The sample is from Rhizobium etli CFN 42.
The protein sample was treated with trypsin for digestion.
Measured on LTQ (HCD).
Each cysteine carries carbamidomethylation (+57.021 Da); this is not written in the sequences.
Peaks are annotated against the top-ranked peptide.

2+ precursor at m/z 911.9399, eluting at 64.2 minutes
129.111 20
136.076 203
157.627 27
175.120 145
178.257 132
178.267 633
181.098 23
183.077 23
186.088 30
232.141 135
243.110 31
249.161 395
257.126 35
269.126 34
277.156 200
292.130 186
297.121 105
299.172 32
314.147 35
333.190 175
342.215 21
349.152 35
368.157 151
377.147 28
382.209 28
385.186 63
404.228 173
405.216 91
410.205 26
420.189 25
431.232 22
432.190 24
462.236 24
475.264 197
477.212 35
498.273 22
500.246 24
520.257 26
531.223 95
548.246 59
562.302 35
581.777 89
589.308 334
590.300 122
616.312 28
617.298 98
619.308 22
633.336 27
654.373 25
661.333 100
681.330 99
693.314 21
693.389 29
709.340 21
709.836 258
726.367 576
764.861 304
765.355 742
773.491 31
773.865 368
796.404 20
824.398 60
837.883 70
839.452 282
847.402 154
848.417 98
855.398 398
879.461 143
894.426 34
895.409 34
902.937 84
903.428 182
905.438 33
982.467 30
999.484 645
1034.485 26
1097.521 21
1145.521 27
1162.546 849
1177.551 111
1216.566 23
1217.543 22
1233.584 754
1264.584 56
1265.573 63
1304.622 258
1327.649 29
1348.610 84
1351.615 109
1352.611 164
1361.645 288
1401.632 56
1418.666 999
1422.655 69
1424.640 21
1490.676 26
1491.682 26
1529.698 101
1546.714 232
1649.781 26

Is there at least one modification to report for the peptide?
None to report.

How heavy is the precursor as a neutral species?
Using (m/z − 1.00728) × 2, the mass is 1821.865 Da.

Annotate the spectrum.
175.120 y1 +R | 232.141 y2 +G | 333.190 y3 +T | 404.228 y4 +A | 475.264 y5 +A | 589.308 y6 +N | 726.367 y7 +H | 839.452 y8 +I | 999.484 y9 +C | 500.246 y9++ | 1162.546 y10 +Y | 581.777 y10++ | 1233.584 y11 +A | 617.298 y11++ | 1304.622 y12 +A | 1361.645 y13 +G | 681.330 y13++ | 1418.666 y14 +G | 709.836 y14++ | 1546.714 y15 +Q | 773.865 y15++ | 855.398 y16++ +Y | 277.156 b2 +IY | 405.216 b3 +Q | 462.236 b4 +G | 590.300 b6 +GA | 661.333 b7 +A | 824.398 b8 +Y | 1097.521 b10 +CI | 1348.610 b12 +HN | 709.340 y7-NH3 | 1145.521 y10-NH3 | 1529.698 y15-NH3 | 764.861 y15-H2O++ | 765.355 y15-NH3++ | 1216.566 b11-H2O | 1217.543 b11-NH3 | 1401.632 b13-H2O | 249.161 a2 | 562.302 a6 | 633.336 a7 | 796.404 a8 | 902.937 prec-H2O++ | 903.428 prec-NH3++ | 186.088 internal-QG | 243.110 internal-QGG | 257.126 internal-NAA | 292.130 internal-YQ | 314.147 internal-QGGA | 349.152 internal-YQG | 136.076 Y immonium

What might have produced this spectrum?
  IYQGGAAYCIHNAATGR (confident)

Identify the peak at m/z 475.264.
The m/z 475.264 peak is y5, meaning the last 5 residues (AATGR), charge 1+.

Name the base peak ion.
m/z 1418.666: y14, the last 14 residues (GGAAYCIHNAATGR), charge 1+.

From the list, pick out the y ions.
y1, y2, y3, y4, y5, y6, y7, y8, y9, y10, y11, y12, y13, y14, y15 and y16.